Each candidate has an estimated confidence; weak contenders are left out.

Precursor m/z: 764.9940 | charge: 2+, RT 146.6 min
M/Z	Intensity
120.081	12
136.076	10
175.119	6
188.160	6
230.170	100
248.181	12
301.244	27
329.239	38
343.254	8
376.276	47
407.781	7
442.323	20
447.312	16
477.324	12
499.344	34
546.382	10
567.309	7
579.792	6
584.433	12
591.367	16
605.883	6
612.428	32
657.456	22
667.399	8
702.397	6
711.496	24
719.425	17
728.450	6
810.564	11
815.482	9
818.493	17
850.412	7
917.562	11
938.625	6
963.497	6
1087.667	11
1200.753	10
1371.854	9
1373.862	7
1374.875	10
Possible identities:
  (tmt)-VLGIVVQNTK(tmt) - almost certain, 99%
Modified residues: a TMT 6/10/11-plex tag on the N-terminus and a TMT 6/10/11-plex tag on K10
Formula: C64[13C]8H127N15[15N]2O18
Calculated mass: 1527.9754 Da
Intensity explained: 70%
Cleavages seen: 9 of 9
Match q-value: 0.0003
Protein match: Adhesion G-protein coupled receptor G1 (ADGRG1, Q9Y653)
Residues: 312-321
Order taken from the database: none
Annotated peaks:
376.276 y1
477.324 y2
591.367 y3
719.425 y4
818.493 y5
917.562 y6
1087.667 y8
1200.753 y9
329.239 b1
442.323 b2
499.344 b3
612.428 b4
711.496 b5
810.564 b6
938.625 b7
702.397 y4-NH3
301.244 a1
584.433 a4
230.170 intact tag

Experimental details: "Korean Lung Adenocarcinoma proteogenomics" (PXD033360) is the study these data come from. The sample under study is from Homo sapiens. Sample conditions: material: lung tissue; clinical group: never-smoker lung adenocarcinoma without EGFR or ALK alteration; extract: tryptic peptides, high-pH reversed-phase fraction, global proteome; fraction: 5. The digesting enzyme was trypsin. Mass spectrometer Q Exactive, fragmentation HCD.